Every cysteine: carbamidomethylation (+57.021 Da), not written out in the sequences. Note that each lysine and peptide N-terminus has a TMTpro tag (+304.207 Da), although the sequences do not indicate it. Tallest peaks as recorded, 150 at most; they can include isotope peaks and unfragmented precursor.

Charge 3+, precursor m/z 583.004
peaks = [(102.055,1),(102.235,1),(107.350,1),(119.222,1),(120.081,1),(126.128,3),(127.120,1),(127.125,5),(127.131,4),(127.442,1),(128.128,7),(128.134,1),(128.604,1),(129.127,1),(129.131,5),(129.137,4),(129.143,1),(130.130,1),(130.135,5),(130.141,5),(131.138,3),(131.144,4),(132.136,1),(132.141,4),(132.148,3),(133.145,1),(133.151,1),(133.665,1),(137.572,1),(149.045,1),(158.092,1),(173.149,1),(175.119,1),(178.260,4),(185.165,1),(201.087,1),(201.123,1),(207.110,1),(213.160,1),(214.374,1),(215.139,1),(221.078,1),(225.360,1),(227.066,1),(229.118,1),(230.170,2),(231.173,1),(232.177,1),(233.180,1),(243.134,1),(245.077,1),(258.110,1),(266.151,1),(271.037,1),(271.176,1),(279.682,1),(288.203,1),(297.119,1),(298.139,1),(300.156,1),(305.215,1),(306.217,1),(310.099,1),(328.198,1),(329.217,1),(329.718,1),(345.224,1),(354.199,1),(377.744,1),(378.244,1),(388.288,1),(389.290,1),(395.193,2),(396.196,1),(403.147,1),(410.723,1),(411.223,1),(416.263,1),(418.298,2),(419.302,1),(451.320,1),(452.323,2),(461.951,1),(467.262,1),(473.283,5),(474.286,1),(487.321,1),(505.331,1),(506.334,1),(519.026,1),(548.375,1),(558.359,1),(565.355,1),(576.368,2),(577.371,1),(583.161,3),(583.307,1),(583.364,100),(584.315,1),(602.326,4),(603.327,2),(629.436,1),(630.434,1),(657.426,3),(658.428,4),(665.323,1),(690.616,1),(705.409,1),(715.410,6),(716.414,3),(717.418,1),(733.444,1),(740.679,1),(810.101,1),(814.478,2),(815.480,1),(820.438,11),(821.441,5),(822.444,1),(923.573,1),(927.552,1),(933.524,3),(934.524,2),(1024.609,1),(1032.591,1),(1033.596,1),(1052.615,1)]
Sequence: LSAEDLVLEGAGLR
Reliability: high, 99%
Modified residues: only the fixed ones; Chemical formula: C70[13C]7H132N18[15N]2O25; Matched intensity: 46%; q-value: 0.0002; Protein match: Laminin subunit gamma-1 (Lamc1, P02468); Organism: Mus musculus
Ion assignments: {"820.44": "b5+", "128.13": "tag reporter", "715.41": "y7+", "821.44": "b5+ isotope", "473.28": "y5+", "129.13": "tag reporter", "127.13": "tag reporter", "130.14": "tag reporter", "130.14": "tag reporter", "127.13": "tag reporter", "129.14": "tag reporter", "132.14": "tag reporter", "602.33": "y6+", "131.14": "tag reporter", "933.52": "b6+", "131.14": "tag reporter", "132.15": "tag reporter", "716.41": "y7+ isotope", "126.13": "tag reporter", "576.37": "b3+", "934.52": "b6+ isotope", "814.48": "y8+", "418.30": "b1+", "603.33": "y6+ isotope", "474.29": "y5+ isotope", "815.48": "y8+ isotope", "175.12": "y1+", "705.41": "b4+", "128.13": "tag reporter", "505.33": "b2+", "305.22": "intact tag", "245.08": "int. ED", "102.06": "imm. E", "345.22": "y3+", "1032.59": "b7+", "227.07": "int. ED-H2O", "419.30": "b1+ isotope", "822.44": "b5+ 2nd isotope", "133.15": "tag reporter", "577.37": "b3+ isotope", "1033.60": "b7+ isotope", "243.13": "int. LE", "416.26": "y4+", "506.33": "b2+ isotope", "271.18": "y2-NH3+", "215.14": "int. LE-CO", "558.36": "b3-H2O+", "185.17": "int. LV-CO", "717.42": "y7+ 2nd isotope", "201.12": "int. DL-CO", "487.32": "b2-H2O+", "548.38": "a3+", "201.09": "int. AE", "129.13": "tag reporter", "288.20": "y2+", "328.20": "y3-NH3+", "300.16": "int. LEG", "130.13": "tag reporter", "403.15": "int. SAED", "158.09": "y1-NH3+", "133.15": "tag reporter", "213.16": "int. LV", "132.14": "tag reporter", "229.12": "int. DL", "258.11": "int. EGA", "127.12": "tag reporter", "129.14": "tag reporter"}

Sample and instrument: Species: Mus musculus. Sample details: material: heart. enzyme=trypsin. Instrument = Orbitrap Fusion Lumos; fragmentation = HCD.